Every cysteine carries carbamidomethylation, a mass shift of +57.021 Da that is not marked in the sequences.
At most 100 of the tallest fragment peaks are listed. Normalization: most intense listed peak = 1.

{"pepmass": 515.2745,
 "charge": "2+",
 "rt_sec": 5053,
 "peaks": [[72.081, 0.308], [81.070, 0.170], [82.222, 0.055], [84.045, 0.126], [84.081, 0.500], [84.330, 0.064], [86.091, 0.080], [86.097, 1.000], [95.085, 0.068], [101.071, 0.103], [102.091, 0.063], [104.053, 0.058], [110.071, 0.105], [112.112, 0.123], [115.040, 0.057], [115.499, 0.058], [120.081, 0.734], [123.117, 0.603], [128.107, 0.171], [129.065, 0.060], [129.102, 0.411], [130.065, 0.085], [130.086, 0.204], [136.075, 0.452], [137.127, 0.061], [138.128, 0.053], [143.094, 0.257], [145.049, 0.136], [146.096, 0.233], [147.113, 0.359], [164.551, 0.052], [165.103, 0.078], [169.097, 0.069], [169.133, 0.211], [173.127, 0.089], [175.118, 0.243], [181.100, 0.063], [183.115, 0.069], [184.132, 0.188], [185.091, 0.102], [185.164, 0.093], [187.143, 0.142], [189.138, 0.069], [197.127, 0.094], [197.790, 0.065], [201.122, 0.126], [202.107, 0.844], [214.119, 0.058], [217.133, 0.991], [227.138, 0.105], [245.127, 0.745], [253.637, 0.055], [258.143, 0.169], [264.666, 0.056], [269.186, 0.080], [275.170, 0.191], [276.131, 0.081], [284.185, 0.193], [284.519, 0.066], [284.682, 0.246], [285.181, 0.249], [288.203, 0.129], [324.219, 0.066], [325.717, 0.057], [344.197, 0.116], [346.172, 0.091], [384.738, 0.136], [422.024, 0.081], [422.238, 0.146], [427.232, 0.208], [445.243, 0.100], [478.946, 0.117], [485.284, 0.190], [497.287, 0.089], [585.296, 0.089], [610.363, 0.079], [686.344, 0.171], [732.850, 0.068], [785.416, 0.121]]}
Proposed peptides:
1. (+26)-FAVTYFQK, probability 0.85
2. another sequence or form, probability 0.15
Modifications: an acetaldehyde adduct on the N-terminus; Matched intensity: 44%; Cleavages seen: 6 of 7; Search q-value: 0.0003
Annotation: 217.133 = a2, 245.127 = b2, 120.081 = immonium F, 84.081 = immonium K-NH3, 136.075 = immonium Y, 129.102 = y1-H2O, 147.113 = y1, 72.081 = immonium V, 146.096 = a1, 427.232 = b4-H2O, 130.086 = y1-NH3, 275.170 = y2, 686.344 = y5, 258.143 = y2-NH3, 422.238 = y3, 84.045 = immonium Q-NH3, 785.416 = y6, 344.197 = b3, 101.071 = immonium Q, 445.243 = b4, 585.296 = y4

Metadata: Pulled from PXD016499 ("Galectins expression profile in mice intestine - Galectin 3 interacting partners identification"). The sample originates from Mus musculus. Conditions of this sample: strain: C57BL/6; material: jejunum enterocytes. Digested with trypsin. Precursor fragmentation: HCD.